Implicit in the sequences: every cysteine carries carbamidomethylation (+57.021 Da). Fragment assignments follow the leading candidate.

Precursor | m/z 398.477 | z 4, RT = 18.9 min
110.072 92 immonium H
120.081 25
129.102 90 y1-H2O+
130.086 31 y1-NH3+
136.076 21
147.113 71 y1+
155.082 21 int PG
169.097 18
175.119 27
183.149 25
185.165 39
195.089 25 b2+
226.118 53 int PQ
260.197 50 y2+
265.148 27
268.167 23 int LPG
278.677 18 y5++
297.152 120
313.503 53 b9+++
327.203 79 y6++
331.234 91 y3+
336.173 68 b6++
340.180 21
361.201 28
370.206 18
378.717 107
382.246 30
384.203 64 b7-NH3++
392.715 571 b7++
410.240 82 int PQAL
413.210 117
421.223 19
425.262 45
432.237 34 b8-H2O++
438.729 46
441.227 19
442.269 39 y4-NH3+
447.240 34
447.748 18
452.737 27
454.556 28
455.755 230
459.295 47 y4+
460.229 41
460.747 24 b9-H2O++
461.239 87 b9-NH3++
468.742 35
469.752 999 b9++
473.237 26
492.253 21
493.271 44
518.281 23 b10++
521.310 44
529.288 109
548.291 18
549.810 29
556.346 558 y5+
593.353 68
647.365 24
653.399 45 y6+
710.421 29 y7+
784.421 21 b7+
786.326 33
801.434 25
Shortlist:
1. HGKPNHLPGPPQALK	99%
Molecular formula: C72H115N23O18
Monoisotopic mass: 1589.8790 Da
Explained intensity: 68%
Bonds covered: 10 of 14
Observed mass: 1589.879 Da
Order not fixed by the main ion series: H1-G2, K3-H6

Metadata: Experimental condition: run type: standard. For these spectra the fragmentation method was HCD. Source: synthetic peptides.